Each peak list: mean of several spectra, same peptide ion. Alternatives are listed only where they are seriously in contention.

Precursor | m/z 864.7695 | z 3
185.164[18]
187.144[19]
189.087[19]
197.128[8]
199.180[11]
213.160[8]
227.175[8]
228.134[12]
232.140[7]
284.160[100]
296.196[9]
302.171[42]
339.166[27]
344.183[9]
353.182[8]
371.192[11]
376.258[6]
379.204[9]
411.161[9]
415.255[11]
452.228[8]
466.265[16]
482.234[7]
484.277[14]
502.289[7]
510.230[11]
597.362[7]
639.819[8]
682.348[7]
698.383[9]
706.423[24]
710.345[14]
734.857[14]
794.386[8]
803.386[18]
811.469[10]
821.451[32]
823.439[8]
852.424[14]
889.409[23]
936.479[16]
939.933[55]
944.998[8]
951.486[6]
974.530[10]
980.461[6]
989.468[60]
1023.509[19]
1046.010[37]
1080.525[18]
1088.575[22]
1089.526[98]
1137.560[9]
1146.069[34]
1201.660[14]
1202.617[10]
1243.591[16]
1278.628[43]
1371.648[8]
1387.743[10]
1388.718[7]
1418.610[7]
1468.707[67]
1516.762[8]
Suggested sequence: STLLSLVTGDHPQGYSN[Deamidated]DLTLFGR, probability 99%
Modifications: deamidation on N17
Elemental formula: C114H178N30O39
Theoretical neutral mass: 2591.2867 Da
Share of listed intensity explained: 71%
Cleavages seen: 17 of 23
From protein: ABC transporter ATP-binding protein ModF (modF, P31060)
Taxon: Escherichia coli
Identified fragments: 232.140: y2; 379.204: y3; 706.423: y6; 821.451: y7; 936.479: y8; 1023.509: y9; 1243.591: y11; 1371.648: y12; 1468.707: y13; 734.857: y13^2+; 803.386: y14^2+; 889.409: y16^2+; 939.933: y17^2+; 989.468: y18^2+; 1046.010: y19^2+; 1089.526: y20^2+; 1146.069: y21^2+; 1202.617: y22^2+; 189.087: b2; 302.171: b3; 415.255: b4; 502.289: b5; 794.386: y14-H2O^2+; 980.461: y18-H2O^2+; 1080.525: y20-H2O^2+; 1137.560: y21-NH3^2+; 284.160: b3-H2O; 484.277: b5-H2O; 597.362: b6-H2O; 1388.718: b14-H2O; 185.164: internal LV-CO; 199.180: internal LL-CO; 213.160: internal LV; 227.175: internal LL; 411.161: internal TGDH

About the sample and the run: This one is from Escherichia coli. Fragmentation used: HCD.